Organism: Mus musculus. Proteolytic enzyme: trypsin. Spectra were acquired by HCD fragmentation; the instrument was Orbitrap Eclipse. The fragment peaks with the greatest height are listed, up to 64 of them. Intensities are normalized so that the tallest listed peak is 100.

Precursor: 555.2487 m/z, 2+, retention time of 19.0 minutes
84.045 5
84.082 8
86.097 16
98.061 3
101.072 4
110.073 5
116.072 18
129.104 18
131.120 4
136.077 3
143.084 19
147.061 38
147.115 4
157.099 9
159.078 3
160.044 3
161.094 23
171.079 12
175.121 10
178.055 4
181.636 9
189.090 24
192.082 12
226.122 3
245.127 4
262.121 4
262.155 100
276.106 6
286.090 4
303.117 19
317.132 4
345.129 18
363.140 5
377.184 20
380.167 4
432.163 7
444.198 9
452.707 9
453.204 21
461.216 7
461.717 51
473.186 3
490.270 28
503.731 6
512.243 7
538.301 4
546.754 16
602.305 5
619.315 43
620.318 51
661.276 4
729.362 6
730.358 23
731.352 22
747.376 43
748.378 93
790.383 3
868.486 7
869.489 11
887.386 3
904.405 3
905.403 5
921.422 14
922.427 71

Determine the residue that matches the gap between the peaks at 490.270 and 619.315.
The interval measures 129.045 and matches glutamate (E), residue mass 129.043.

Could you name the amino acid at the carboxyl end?
Residue: arginine (R).

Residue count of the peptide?
Its length is 10 residues.

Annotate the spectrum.
| m/z | ion |
|---|---|
| 175.121 | y1 |
| 262.155 | y2 |
| 377.184 | y3 |
| 490.270 | y4 |
| 619.315 | y5 |
| 245.127 | y2-NH3 |
| 473.186 | b5-H2O |
| 84.045 | imm E-H2O |
| 86.097 | imm L/I |

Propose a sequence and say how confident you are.
1. TMNSGELDSR (almost certain)

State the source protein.
BPI fold containing family A, member 6 (Bpifa6, Q0VGU8), residues 186 to 195.